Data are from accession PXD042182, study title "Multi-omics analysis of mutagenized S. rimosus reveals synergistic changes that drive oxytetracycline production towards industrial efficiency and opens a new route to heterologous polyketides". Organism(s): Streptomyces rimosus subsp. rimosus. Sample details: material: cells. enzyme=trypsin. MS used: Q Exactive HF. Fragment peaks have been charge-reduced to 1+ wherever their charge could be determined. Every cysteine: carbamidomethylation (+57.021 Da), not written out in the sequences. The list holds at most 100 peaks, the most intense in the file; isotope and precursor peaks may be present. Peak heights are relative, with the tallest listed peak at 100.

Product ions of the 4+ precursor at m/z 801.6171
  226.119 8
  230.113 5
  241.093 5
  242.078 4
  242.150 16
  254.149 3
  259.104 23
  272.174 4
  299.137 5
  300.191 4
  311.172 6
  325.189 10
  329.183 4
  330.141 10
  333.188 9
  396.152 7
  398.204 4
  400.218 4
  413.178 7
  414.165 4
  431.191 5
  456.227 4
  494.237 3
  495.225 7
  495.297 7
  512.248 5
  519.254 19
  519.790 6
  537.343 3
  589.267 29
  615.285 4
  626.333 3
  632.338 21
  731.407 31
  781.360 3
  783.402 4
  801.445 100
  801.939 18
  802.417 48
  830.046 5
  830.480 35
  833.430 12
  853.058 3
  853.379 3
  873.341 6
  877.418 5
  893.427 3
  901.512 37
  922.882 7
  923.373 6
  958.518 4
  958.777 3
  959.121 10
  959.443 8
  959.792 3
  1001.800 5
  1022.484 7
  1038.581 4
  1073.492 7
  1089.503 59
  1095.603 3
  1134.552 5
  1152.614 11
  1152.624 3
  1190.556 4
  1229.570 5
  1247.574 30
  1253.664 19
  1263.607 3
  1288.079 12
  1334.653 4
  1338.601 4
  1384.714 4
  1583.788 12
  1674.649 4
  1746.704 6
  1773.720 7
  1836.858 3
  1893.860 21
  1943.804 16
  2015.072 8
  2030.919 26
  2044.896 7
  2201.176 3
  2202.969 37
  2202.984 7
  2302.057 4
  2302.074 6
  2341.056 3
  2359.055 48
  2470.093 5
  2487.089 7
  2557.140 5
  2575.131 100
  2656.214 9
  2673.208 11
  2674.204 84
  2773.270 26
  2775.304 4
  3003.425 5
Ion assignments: 230.113 = internal GAT; 241.093 = b3-H2O; 242.078 = b3-NH3; 259.104 = b3; 300.191 = internal TVV; 329.183 = internal GATV; 330.141 = b4; 333.188 = y3; 413.178 = b5-H2O; 414.165 = b5-NH3; 431.191 = b5; 512.248 = b6-H2O; 519.254 = y5; 519.790 = y10(2+); 632.338 = y6; 731.407 = y7; 830.046 = y24(3+); 830.480 = y8; 901.512 = y9; 958.777 = y28(3+); 1038.581 = y10; 1095.603 = y11; 1152.614 = y12; 1253.664 = y13; 1288.079 = y25(2+); 1384.714 = y14; 1836.858 = y17; 1893.860 = y18; 2030.919 = y19; 2202.969 = y21; 2302.057 = y22; 2341.056 = y23-H2O; 2359.055 = y23; 2470.093 = y24-H2O; 2557.140 = y25-H2O; 2575.131 = y25; 2656.214 = y26-H2O; 2674.204 = y26; 2773.270 = y27
First choice: NSGATVVSEGVGDHGCEYMTGGHAVVLGETGR - 0.99
Modifications: only the fixed ones
Molecular formula: C131H207N41O49S2
Theoretical neutral mass: 3202.4408 Da
Precursor mass error: -0.5 ppm
Share of listed intensity explained: 52%
Source protein: Glutamate synthase (NADPH) large chain (gltB1, A0ABY3ZAX9)
Taxon: Streptomyces rimosus
Measured neutral mass: 3202.439 Da
Order not shown by the fragments: N1-G3, G12-D13, C16-Y18, G28-E29, T30-R32